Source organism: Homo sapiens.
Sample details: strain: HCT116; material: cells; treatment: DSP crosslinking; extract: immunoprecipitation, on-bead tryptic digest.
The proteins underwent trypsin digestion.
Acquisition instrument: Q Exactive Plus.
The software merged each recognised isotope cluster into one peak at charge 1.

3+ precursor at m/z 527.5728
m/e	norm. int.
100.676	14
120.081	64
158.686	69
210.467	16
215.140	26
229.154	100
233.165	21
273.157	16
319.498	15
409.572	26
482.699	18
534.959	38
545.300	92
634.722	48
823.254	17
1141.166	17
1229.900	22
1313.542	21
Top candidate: EELIEC(+57.02)M(+15.99)DRVDR (low, 60%)
Precursor neutral mass: 1579.697 Da
Ions assigned:
273.157  y4^2